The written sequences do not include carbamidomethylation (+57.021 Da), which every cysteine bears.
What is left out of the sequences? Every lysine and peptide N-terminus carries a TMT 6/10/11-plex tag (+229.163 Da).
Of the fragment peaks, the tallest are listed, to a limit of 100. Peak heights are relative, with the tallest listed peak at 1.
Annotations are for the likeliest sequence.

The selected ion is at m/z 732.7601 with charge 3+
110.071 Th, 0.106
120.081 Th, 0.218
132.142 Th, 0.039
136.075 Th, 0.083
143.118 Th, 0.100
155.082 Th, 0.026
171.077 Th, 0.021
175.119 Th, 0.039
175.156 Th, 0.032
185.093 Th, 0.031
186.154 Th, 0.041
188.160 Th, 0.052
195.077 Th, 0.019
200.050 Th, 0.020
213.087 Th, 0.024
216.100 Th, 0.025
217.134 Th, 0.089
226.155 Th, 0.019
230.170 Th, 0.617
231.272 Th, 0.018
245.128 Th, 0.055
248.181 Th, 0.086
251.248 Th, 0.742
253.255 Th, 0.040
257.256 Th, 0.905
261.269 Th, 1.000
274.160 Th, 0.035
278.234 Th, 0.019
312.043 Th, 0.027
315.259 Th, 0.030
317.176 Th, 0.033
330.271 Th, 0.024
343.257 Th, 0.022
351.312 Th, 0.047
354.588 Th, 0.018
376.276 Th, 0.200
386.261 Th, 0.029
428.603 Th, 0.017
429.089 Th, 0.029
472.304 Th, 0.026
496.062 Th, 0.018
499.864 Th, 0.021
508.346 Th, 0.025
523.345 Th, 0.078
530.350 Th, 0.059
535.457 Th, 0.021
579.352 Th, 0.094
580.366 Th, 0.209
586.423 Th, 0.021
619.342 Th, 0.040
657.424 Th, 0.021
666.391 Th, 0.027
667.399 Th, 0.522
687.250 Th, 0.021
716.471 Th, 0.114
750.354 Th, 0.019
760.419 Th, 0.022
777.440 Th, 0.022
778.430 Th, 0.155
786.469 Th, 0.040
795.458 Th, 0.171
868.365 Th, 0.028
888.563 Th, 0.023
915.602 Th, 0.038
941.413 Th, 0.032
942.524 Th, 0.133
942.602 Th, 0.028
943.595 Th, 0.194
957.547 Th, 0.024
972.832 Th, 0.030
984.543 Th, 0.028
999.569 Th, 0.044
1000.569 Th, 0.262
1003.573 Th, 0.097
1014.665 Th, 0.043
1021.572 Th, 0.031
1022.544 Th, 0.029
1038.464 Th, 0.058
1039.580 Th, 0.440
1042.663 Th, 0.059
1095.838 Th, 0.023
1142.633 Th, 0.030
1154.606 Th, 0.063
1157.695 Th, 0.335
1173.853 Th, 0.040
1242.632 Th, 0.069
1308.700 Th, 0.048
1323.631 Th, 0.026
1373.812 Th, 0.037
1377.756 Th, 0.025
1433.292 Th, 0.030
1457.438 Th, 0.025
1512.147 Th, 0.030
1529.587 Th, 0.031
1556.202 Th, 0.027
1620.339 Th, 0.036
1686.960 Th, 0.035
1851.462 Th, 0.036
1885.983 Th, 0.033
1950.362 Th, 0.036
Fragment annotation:
230.170 → whole tag
667.399 → y4+
1039.580 → y7+
1157.695 → b6+
120.081 → Imm-F
580.366 → y3+
376.276 → y1+
943.595 → b4+
795.458 → y5+
778.430 → y5-NH3+
942.524 → y6+
716.471 → b2+
579.352 → b6++
523.345 → y2+
1154.606 → y8+
1042.663 → b5+
915.602 → a4+
1021.572 → y7-H2O+
1022.544 → y7-NH3+
472.304 → b4++
777.440 → y5-H2O+
Peptide call: KEINVDPFQSGFK (firm)
Molecular formula: C93[13C]12H165N20[15N]3O27; Theoretical neutral mass: 2195.2559 Da; Error: +1.2 ppm; Intensity explained: 40%; Bonds covered: 10 of 12

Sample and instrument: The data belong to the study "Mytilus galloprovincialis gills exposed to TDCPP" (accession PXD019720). Sample: Mytilus galloprovincialis. Experimental condition: run type: fraction series; material: gills; mixed conditions: control, solvent control (acetone) and TDCPP 10 µg/L at 7 and 28 days; extract: high pH reversed-phase peptide fraction; fraction: fraction 7. The peptides come from proteins digested with trypsin. Mass spectrometer: LTQ Orbitrap Elite.